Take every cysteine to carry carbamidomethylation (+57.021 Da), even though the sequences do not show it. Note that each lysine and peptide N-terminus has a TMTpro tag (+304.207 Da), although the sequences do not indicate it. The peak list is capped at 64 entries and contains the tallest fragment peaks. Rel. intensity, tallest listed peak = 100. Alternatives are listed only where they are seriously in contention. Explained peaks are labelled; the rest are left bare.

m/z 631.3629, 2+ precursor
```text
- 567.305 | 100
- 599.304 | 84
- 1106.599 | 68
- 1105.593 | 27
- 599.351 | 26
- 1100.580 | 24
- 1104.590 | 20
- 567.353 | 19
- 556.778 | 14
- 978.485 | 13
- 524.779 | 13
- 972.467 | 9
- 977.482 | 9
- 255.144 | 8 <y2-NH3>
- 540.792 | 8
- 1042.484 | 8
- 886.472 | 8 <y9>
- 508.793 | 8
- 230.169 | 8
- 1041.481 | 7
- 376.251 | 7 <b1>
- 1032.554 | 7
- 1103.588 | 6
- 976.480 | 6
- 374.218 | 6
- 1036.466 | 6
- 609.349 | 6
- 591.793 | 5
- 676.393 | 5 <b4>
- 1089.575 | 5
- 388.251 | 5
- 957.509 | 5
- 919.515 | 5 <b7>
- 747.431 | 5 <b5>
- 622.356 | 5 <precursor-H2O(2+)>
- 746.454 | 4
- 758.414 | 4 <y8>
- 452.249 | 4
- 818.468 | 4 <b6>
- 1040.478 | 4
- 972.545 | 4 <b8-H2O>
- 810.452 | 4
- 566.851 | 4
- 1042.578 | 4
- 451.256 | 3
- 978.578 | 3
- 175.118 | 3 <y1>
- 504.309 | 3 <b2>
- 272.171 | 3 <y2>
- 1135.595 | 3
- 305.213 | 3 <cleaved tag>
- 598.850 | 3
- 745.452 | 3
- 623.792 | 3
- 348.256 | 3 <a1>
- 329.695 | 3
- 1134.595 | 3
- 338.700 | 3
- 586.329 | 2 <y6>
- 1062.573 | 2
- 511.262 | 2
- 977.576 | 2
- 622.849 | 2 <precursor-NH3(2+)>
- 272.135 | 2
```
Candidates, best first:
1) AQTAAATAPR, probability 90%
Error: +0.1 ppm
Bond coverage: 8 of 9
Protein: Succinate dehydrogenase [ubiquinone] iron-sulfur subunit, mitochondrial (SDHB, P21912)
Location: 29-38
Protein's organism: Homo sapiens
Order not shown by the fragments: T3-A4

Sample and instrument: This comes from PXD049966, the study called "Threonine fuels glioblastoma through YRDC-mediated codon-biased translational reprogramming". The specimen is from Homo sapiens. Proteins were digested with trypsin. Acquisition details: instrument Orbitrap Fusion Lumos, fragmentation HCD.